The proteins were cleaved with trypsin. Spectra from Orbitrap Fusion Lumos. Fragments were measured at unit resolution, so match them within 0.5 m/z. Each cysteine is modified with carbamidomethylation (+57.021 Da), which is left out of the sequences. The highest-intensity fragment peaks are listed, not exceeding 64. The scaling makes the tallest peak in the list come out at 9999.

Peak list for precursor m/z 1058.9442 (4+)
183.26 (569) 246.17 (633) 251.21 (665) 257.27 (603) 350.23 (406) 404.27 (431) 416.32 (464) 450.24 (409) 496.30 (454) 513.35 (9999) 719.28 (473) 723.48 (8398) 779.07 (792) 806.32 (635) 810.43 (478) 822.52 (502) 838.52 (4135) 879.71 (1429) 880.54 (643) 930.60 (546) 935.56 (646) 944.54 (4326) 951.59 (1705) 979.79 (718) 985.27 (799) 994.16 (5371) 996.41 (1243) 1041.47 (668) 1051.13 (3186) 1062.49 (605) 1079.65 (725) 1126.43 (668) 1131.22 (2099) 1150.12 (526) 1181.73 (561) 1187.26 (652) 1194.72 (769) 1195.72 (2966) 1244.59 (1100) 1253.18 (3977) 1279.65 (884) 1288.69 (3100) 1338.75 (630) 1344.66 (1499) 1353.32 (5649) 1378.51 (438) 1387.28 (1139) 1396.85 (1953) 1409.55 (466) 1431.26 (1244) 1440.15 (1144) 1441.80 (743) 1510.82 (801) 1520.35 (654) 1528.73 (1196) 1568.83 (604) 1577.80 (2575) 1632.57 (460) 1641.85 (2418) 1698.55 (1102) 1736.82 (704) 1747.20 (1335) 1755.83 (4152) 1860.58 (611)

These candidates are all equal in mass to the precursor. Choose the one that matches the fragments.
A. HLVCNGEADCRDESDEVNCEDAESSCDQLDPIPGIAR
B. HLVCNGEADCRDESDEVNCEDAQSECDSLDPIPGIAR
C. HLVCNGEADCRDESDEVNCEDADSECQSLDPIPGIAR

Answer: A
Matched b and y fragment ions: 35 for A, 29 for B and 28 for C.

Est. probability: 0.99
Annotated peaks:
- 246.17: y_2
- 251.21: b_2
- 257.27: y_5++
- 350.23: b_3
- 416.32: y_4
- 496.30: y_5-NH3
- 513.35: y_5
- 723.48: y_7
- 779.07: b_13++
- 810.43: b_7
- 822.52: b_14++
- 838.52: y_8
- 879.71: b_15++
- 944.54: b_16++
- 951.59: y_9
- 994.16: b_17++
- 996.41: b_9
- 1051.13: b_18++
- 1079.65: y_10
- 1131.22: b_19++
- 1194.72: y_11
- 1195.72: b_20++
- 1253.18: b_21++
- 1279.65: b_22-H2O++
- 1288.69: b_22++
- 1353.32: b_23++
- 1396.85: b_24++
- 1409.55: b_12-H2O
- 1431.26: b_25-H2O++
- 1440.15: b_25++
- 1441.80: y_13
- 1510.82: y_14-H2O
- 1520.35: b_26++
- 1528.73: y_14
- 1568.83: b_27-H2O++
- 1577.80: b_27++
- 1641.85: b_28++
- 1698.55: b_29++
- 1755.83: b_30++